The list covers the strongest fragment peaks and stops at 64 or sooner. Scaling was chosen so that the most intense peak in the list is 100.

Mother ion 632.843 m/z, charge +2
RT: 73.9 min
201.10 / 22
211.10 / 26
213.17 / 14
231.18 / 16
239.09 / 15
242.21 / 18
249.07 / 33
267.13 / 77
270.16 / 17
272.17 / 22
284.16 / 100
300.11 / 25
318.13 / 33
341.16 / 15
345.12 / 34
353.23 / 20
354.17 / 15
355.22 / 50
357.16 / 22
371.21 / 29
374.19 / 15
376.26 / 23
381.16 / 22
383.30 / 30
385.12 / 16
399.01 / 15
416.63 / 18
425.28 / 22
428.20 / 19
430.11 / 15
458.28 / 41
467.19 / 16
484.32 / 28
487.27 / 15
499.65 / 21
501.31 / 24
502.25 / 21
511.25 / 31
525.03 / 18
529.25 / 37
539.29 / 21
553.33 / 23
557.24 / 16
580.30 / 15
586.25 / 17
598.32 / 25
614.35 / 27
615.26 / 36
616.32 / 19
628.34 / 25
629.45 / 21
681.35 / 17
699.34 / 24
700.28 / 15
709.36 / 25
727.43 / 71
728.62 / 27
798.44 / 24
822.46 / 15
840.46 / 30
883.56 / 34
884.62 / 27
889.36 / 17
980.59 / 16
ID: LGLVTGGEIASTF (0.99)
Modified residues: none | Elemental formula: C57H93N13O19 | Calculated monoisotopic mass: 1263.6711 Da | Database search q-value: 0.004 | From protein: T-complex protein 1 subunit beta (CCT2, Q940P8) | Taxon: Arabidopsis thaliana | Observed mass: 1263.671 Da | Termini: one end was not made by the enzyme
Marked peaks: [(249.07, "y2-H2O"), (267.13, "y2"), (284.16, "b3"), (354.17, "y3"), (383.30, "b4"), (425.28, "y4"), (484.32, "b5"), (580.30, "b7-H2O"), (598.32, "b7"), (709.36, "b8-H2O"), (727.43, "b8"), (728.62, "b8 isotope"), (822.46, "b9-H2O"), (840.46, "b9"), (980.59, "b11-H2O")]

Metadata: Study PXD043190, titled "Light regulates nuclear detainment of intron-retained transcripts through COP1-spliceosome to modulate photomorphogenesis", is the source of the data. Species sampled: Arabidopsis thaliana. The sample: genotype: DCS6 overexpression (YFP tag); treatment: immunoprecipitation bait DCS6 (YFP tag). Enzyme used for proteolysis: trypsin. Acquisition details: instrument Orbitrap Fusion, fragmentation HCD. Fragment m/z values are accurate only to about 0.5.